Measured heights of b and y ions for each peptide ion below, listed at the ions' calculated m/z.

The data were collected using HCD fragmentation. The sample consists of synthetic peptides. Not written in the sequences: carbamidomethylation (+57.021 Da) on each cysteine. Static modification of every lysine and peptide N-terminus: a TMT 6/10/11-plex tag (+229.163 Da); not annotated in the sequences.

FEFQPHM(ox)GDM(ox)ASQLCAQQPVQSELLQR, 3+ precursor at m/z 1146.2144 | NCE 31
175.119 : 4 <y1>
303.178 : 3 <y2>
416.262 : 4 <y3>
506.281 : 7 <b2>
508.264 : 7 <b6(2+)>
529.346 : 8 <y4>
581.781 : 3 <b7(2+)>
653.350 : 5 <b3>
658.388 : 5 <y5>
667.805 : 7 <b9(2+)>
741.323 : 7 <b10(2+)>
745.420 : 11 <y6>
776.842 : 7 <b11(2+)>
781.408 : 33 <b4>
873.479 : 13 <y7>
884.387 : 13 <b13(2+)>
940.929 : 16 <b14(2+)>
972.547 : 4 <y8>
1015.520 : 17 <b6>
1020.944 : 8 <b15(2+)>
1056.463 : 13 <b16(2+)>
1069.600 : 100 <y9>
1120.492 : 18 <b17(2+)>
1184.521 : 14 <b18(2+)>
1197.659 : 29 <y10>
1325.717 : 19 <y11>
1328.617 : 4 <y23(2+)>
1396.754 : 20 <y12>
1556.785 : 23 <y13>
1567.733 : 3 <b25(2+)>
1669.869 : 9 <y14>
1797.928 : 3 <y15>
1884.960 : 4 <y16>

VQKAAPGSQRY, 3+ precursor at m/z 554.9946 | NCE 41
182.081 : 11 <y1>
329.239 : 50 <b1>
338.182 : 7 <y2>
354.177 : 4 <y6(2+)>
407.781 : 44 <b3(2+)>
443.300 : 69 <b4(2+)>
457.297 : 27 <b2>
466.241 : 5 <y3>
478.818 : 100 <b5(2+)>
527.345 : 6 <b6(2+)>
553.273 : 3 <y4>
555.855 : 31 <b7(2+)>
599.371 : 17 <b8(2+)>
603.843 : 5 <y9(2+)>
610.294 : 10 <y5>
663.401 : 23 <b9(2+)>
667.873 : 17 <y10(2+)>
707.347 : 69 <y6>
778.384 : 24 <y7>
814.555 : 5 <b3>
849.421 : 25 <y8>
885.592 : 6 <b4>
956.629 : 8 <b5>
1334.738 : 9 <y10>

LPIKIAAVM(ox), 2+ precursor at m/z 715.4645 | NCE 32
166.053 : 9 <y1>
265.122 : 7 <y2>
336.159 : 2 <y3>
343.254 : 97 <b1>
407.196 : 1 <y4>
440.307 : 1 <b2>
455.828 : 12 <b4(2+)>
512.370 : 23 <b5(2+)>
544.341 : 8 <y8(2+)>
547.889 : 50 <b6(2+)>
553.391 : 3 <b3>
583.407 : 100 <b7(2+)>
632.941 : 95 <b8(2+)>
877.538 : 2 <y6>
910.649 : 2 <b4>
1087.675 : 26 <y8>
1094.770 : 3 <b6>
1165.807 : 3 <b7>
1264.876 : 1 <b8>

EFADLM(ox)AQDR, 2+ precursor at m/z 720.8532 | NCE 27
175.119 : 55 <y1>
359.213 : 27 <b1>
506.281 : 9 <b2>
692.345 : 100 <b4>
749.361 : 55 <y6>
805.429 : 9 <b5>
952.465 : 9 <b6>
1082.494 : 9 <y9>
1266.587 : 18 <b9>

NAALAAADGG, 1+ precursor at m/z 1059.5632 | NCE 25
344.213 : 12 <b1>
415.250 : 18 <b2>
486.287 : 38 <b3>
574.283 : 1 <y7>
599.371 : 66 <b4>
670.409 : 75 <b5>
716.357 : 1 <y9>
741.446 : 71 <b6>
812.483 : 53 <b7>
927.510 : 100 <b8>
984.531 : 13 <b9>

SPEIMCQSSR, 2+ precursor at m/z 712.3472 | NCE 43
175.119 : 97 <y1>
262.151 : 20 <y2>
317.202 : 86 <b1>
349.183 : 12 <y3>
477.242 : 12 <y4>
543.298 : 100 <b3>
637.272 : 20 <y5>
656.382 : 85 <b4>
768.313 : 23 <y6>
787.422 : 42 <b5>
881.397 : 36 <y7>
947.453 : 8 <b6>
1010.439 : 11 <y8>
1075.511 : 7 <b7>
1107.492 : 56 <y9>
1249.575 : 8 <b9>

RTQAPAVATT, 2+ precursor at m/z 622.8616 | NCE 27
120.066 : 3 <y1>
221.113 : 16 <y2>
427.756 : 17 <b6(2+)>
477.290 : 43 <b7(2+)>
512.809 : 77 <b8(2+)>
559.309 : 6 <y6>
563.333 : 100 <b9(2+)>
615.378 : 3 <b3>
630.346 : 4 <y7>
686.415 : 9 <b4>
854.505 : 11 <b6>
953.573 : 30 <b7>
1024.610 : 32 <b8>
1125.658 : 4 <b9>

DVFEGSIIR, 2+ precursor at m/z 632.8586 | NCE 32
175.119 : 90 <y1>
288.203 : 6 <y2>
345.197 : 61 <b1>
401.287 : 4 <y3>
444.266 : 30 <b2>
488.319 : 3 <y4>
545.341 : 65 <y5>
591.334 : 30 <b3>
674.383 : 14 <y6>
720.377 : 53 <b4>
777.398 : 28 <b5>
821.452 : 38 <y7>
864.430 : 100 <b6>
920.520 : 69 <y8>
977.514 : 63 <b7>
1090.598 : 36 <b8>

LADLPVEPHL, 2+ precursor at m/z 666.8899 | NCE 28
269.161 : 16 <y2>
343.254 : 4 <b1>
366.214 : 100 <y3>
414.291 : 2 <b2>
495.256 : 6 <y4>
529.318 : 30 <b3>
601.343 : 44 <b9(2+)>
642.402 : 24 <b4>
691.377 : 6 <y6>
739.455 : 2 <b5>
804.461 : 12 <y7>
838.524 : 14 <b6>
967.566 : 77 <b7>
990.525 : 2 <y9>
1064.619 : 3 <b8>

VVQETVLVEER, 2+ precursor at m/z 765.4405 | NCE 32
175.119 : 75 <y1>
304.162 : 98 <y2>
329.239 : 96 <b1>
428.307 : 46 <b2>
433.204 : 9 <y3>
532.273 : 10 <y4>
556.366 : 24 <b3>
645.357 : 13 <y5>
685.408 : 31 <b4>
744.425 : 15 <y6>
786.456 : 39 <b5>
845.473 : 33 <y7>
885.524 : 61 <b6>
974.515 : 23 <y8>
998.608 : 54 <b7>
1097.677 : 28 <b8>
1102.574 : 47 <y9>
1201.642 : 100 <y10>
1226.719 : 32 <b9>
1355.762 : 19 <b10>

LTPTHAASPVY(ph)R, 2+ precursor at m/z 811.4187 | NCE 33
175.119 : 48 <y1>
343.254 : 69 <b1>
418.149 : 5 <y2>
444.302 : 100 <b2>
461.271 : 4 <b7(2+)>
504.787 : 9 <b8(2+)>
541.245 : 4 <y9(2+)>
589.771 : 11 <y10(2+)>
602.848 : 10 <b10(2+)>
614.270 : 27 <y4>
640.295 : 23 <y11(2+)>
642.402 : 13 <b4>
701.302 : 23 <y5>
724.363 : 5 <b11(2+)>
772.339 : 25 <y6>
843.376 : 24 <y7>
850.498 : 13 <b6>
921.536 : 16 <b7>
980.435 : 10 <y8>
1008.568 : 14 <b8>
1081.483 : 11 <y9>
1178.535 : 67 <y10>
1279.583 : 21 <y11>
1447.718 : 10 <b11>

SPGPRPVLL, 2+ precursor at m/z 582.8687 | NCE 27
132.102 : 2 <y1>
245.186 : 14 <y2>
317.202 : 100 <b1>
362.719 : 55 <b5(2+)>
411.245 : 2 <b6(2+)>
424.771 : 2 <y8(2+)>
441.307 : 9 <y4>
460.779 : 9 <b7(2+)>
471.276 : 7 <b3>
517.321 : 53 <b8(2+)>
694.461 : 3 <y6>
724.430 : 6 <b5>
848.535 : 47 <y8>